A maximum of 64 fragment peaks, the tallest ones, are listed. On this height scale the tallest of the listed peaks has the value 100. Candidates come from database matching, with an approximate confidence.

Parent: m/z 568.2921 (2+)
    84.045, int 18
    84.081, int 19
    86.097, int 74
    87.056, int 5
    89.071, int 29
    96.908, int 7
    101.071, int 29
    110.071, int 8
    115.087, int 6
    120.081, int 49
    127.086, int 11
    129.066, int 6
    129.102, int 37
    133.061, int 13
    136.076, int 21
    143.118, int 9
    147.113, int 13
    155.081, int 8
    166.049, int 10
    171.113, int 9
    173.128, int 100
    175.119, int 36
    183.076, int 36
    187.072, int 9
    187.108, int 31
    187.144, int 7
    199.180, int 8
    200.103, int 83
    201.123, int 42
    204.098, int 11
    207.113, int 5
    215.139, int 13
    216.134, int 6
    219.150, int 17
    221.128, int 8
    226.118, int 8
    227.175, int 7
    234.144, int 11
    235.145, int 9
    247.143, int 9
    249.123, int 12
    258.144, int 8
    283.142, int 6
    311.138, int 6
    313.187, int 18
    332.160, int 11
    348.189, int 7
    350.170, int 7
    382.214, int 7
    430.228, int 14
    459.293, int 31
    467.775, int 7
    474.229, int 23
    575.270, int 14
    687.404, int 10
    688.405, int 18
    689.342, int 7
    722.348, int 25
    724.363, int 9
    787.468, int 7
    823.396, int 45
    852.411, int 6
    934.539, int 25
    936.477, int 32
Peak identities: imm(Q-NH3) at 84.045 | imm(L/I) at 86.097 | imm(Q) at 101.071 | imm(F) at 120.081 | y1 at 175.119 | b2-NH3 at 183.076 | b2 at 200.103 | b3 at 313.187 | TFT-H2O internal at 332.160 | TFT internal at 350.170 | y4 at 474.229 | y6 at 722.348 | y7 at 823.396 | y8 at 936.477
Shortlist:
- AQLTFTPSDR (99%)
Chemical formula: C49H78N14O17
Monoisotopic mass: 1134.5669 Da
Precursor mass error: +2.4 ppm
Share of listed intensity explained: 41%
Backbone bonds with an ion: 5 of 9
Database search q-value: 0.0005
Measured neutral mass: 1134.570 Da
Residues whose order the peaks leave open: A1-Q2, F5-T6, P7-D9

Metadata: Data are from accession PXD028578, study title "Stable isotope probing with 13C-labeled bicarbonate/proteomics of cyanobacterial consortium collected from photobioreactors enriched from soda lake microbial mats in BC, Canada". Sample species: Phormidium sp. OSCR. Sample details: material: cell pellet; treatment: 13C-bicarbonate (2% 13C); setting: stirred photobioreactor, 16:8 h light:dark. Protein digestion was performed with trypsin. The spectra come from Q Exactive, and fragmentation was by HCD.